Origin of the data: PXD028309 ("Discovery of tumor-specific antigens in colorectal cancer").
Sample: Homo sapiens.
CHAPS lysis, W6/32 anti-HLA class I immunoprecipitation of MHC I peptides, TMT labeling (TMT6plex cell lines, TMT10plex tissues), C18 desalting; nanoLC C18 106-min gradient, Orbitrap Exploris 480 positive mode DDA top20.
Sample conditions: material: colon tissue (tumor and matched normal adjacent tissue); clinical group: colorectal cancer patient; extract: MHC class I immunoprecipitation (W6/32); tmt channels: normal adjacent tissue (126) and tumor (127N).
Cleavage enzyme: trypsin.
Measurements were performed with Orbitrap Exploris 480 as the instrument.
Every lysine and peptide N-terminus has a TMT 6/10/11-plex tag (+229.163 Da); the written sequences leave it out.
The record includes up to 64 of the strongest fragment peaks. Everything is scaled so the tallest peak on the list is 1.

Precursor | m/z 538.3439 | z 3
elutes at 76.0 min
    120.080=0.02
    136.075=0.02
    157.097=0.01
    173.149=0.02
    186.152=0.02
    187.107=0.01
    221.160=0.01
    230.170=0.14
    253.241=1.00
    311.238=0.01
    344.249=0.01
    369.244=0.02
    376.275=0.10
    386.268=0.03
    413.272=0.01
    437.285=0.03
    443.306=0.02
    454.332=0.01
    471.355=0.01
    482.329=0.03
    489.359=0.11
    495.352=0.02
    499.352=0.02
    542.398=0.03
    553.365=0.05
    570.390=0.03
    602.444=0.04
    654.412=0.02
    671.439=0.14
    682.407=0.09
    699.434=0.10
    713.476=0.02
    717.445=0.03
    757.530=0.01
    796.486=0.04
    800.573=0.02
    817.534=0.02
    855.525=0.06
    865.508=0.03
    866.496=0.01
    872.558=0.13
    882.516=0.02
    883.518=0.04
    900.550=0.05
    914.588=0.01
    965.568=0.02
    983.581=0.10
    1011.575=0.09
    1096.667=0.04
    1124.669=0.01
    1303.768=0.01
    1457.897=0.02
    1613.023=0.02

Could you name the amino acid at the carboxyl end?
Lysine (K)

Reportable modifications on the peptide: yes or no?
No modifications to list.

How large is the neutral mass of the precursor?
1612.010 Da, i.e. (m/z − 1.00728) × 3.

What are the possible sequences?
RLAEPSQLLK (almost certain, 99%)

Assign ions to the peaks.
intact tag 230.170, y1 376.275, b1 386.268, a2 471.355, b2-NH3 482.329, y2 489.359, b2 499.352, a3 542.398, b3-NH3 553.365, b3 570.390, y3 602.444, a4 671.439, b4-NH3 682.407, b4 699.434, y4-NH3 713.476, b5 796.486, y5 817.534, a6 855.525, b6-H2O 865.508, b6-NH3 866.496, b6 883.518, y6 914.588, a7 983.581, b7 1011.575, a8 1096.667, b8 1124.669

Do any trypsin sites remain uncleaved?
Cleavage did not occur after R1; the total is 1.

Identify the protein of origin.
Junction plakoglobin (JUP, P14923), residues 115 to 124.